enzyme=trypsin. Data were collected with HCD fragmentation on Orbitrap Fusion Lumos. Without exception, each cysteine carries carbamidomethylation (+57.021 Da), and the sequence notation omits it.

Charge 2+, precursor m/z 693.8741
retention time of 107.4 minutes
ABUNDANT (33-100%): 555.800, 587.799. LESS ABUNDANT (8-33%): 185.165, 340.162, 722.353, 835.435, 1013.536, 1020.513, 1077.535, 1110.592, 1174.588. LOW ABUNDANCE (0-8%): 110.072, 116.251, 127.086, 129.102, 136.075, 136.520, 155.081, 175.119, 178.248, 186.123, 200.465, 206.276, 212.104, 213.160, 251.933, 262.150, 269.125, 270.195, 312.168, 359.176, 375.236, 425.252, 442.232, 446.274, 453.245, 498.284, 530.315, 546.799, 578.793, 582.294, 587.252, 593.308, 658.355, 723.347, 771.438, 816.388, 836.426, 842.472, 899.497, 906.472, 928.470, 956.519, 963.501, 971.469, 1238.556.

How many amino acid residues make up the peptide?
Length: 14 residues.

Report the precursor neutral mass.
1385.734 Da, the result of (m/z minus 1.00728) times 2.

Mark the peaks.
  175.119 y1 +R
  262.150 y2 +S
  375.236 y3 +L
  446.274 y4 +A
  593.308 y5 +M[Oxidation]
  722.353 y6 +E
  835.435 y7 +L
  906.472 y8 +A
  963.501 y9 +G
  1020.513 y10 +G
  1077.535 y11 +G
  1174.588 y12 +P
  587.799 y12(2+)
  213.160 b2 +LV
  658.355 y6-64
  771.438 y7-64
  842.472 y8-64
  899.497 y9-64
  956.519 y10-64
  1013.536 y11-64
  1110.592 y12-64
  555.800 y12-64(2+)
  578.793 y12-18(2+)
  185.165 a2
  127.086 int PG-28
  155.081 int PG
  212.104 int PGG
  269.125 int PGGG
  340.162 int PGGGA
  453.245 int PGGGAL

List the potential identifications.
LVPGGGALEM[Oxidation]ALSR (confidence 99%)

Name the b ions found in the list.
b2.